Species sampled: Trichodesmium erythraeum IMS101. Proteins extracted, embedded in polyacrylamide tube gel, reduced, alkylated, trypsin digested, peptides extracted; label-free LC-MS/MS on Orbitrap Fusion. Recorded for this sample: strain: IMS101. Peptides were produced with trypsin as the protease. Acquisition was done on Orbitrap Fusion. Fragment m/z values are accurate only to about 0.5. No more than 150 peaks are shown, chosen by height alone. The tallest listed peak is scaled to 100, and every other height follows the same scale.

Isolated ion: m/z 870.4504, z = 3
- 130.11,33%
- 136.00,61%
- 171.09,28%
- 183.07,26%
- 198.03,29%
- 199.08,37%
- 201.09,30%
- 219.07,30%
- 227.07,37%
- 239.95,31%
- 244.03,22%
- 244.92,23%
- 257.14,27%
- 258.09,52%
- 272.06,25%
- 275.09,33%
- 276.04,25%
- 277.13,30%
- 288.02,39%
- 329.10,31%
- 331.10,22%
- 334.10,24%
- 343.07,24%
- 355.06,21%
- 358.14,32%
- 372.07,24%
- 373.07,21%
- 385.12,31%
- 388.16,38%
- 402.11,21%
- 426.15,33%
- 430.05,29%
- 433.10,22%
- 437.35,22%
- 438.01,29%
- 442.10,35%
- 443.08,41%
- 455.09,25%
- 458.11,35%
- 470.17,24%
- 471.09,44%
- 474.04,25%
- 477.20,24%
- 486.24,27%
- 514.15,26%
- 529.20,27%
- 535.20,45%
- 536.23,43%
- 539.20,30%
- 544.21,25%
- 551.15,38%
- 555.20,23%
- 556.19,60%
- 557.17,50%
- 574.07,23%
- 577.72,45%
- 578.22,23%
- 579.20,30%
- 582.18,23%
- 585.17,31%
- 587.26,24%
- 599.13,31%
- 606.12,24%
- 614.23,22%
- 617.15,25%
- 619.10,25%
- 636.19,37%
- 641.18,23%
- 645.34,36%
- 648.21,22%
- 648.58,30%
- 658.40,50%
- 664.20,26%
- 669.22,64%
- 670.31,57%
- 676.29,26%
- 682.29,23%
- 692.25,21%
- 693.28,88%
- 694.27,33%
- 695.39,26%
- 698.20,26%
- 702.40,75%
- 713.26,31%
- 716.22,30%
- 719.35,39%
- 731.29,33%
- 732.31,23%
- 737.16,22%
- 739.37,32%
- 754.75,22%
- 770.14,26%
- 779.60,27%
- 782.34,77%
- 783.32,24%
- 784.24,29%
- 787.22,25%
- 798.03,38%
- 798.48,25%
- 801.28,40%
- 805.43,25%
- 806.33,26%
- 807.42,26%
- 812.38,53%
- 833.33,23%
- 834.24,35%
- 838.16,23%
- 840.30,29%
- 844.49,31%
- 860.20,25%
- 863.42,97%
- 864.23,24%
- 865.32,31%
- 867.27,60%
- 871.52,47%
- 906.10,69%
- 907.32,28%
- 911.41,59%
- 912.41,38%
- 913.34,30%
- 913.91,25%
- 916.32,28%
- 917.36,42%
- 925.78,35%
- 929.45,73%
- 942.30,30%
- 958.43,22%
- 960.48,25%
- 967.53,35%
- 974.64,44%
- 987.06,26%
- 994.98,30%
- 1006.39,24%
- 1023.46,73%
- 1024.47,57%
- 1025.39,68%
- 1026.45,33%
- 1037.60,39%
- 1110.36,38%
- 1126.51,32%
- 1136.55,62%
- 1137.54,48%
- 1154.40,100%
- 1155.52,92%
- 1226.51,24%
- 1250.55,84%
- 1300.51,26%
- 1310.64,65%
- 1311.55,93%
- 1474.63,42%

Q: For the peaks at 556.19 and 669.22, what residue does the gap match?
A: Subtraction gives 113.03, which matches the residue mass of leucine or isoleucine (L/I) (113.08).

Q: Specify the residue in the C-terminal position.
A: The residue is lysine (K).

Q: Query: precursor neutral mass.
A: Multiplying (m/z − 1.00728) by 3 gives a neutral mass of 2608.329 Da.

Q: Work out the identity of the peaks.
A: 275.09 is y2 +QK, 388.16 is y3 +L, 535.20 is y4 +F, 636.19 is y5 +T, 693.28 is y6 +G, 806.33 is y7 +I, 863.42 is y8 +G, 1023.46 is y9 +C(cam), 1136.55 is y10 +I, 443.08 is b4, 556.19 is b5 +I, 669.22 is b6 +L, 782.34 is b7 +L, 911.41 is b8 +E, 1025.39 is b10 +GG, 1154.40 is b11 +E, 577.72 is b11++, 1310.64 is b13 +VG, 676.29 is y6-NH3, 1006.39 is y9-NH3, 136.00 is Imm-Y, 694.27 is y6 13C, 783.32 is b7 13C, 864.23 is y8 13C, 912.41 is b8 13C, 1024.47 is y9 13C, 1026.45 is b10 13C, 1137.54 is y10 13C, 1155.52 is b11 13C

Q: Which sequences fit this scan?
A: NRGDILLEGGEVGYIC(cam)GIGTFLQK
Confidence in the match: high

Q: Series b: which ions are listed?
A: b4, b5, b6, b7, b8, b10, b11 and b13.

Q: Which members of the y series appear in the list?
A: y2, y3, y4, y5, y6, y7, y8, y9 and y10.